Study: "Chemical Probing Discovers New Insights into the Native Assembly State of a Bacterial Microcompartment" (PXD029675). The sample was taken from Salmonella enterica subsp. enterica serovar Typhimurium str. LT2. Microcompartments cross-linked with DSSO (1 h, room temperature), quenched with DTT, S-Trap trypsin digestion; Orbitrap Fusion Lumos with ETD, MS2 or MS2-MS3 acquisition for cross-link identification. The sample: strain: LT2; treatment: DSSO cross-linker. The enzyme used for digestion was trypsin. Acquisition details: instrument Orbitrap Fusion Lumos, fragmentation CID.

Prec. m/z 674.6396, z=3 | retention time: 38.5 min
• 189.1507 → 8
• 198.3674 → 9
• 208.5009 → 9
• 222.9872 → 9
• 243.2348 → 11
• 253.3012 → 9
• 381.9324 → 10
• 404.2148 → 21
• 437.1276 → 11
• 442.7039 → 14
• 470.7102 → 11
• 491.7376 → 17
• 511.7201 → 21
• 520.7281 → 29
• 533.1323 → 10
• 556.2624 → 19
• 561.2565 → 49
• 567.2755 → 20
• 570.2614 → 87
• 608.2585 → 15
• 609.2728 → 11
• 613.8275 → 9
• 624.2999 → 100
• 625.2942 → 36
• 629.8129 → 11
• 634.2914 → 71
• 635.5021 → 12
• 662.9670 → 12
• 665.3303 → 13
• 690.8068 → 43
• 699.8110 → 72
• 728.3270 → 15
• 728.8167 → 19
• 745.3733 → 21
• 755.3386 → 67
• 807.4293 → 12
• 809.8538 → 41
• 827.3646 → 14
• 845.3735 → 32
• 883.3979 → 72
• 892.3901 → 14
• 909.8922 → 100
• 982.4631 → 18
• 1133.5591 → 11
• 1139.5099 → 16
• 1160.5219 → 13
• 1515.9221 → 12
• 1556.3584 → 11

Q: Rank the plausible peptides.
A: MRFTSGSGSEVQMGYAEGK (very high, 99%)

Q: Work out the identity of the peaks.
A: 404.2148: y_4, 491.7376: y_9²⁺, 511.7201: b_10-H2O²⁺, 520.7281: b_10²⁺, 556.2624: y_10²⁺, 561.2565: b_11-H2O²⁺, 567.2755: y_5, 570.2614: b_11²⁺, 624.2999: y_6, 634.2914: b_12²⁺, 690.8068: b_13-H2O²⁺, 699.8110: b_13²⁺, 728.3270: b_14²⁺, 755.3386: y_7, 809.8538: b_15²⁺, 845.3735: b_16²⁺, 883.3979: y_8, 909.8922: b_17²⁺, 982.4631: y_9, 1139.5099: b_11

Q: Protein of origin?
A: Propanediol dehydratase large subunit (pduC, P37450, Salmonella typhimurium), residues 256 to 274 (not unique: other genes encoding it, 7).

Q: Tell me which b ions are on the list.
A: b10, b11, b12, b13, b14, b15, b16 and b17.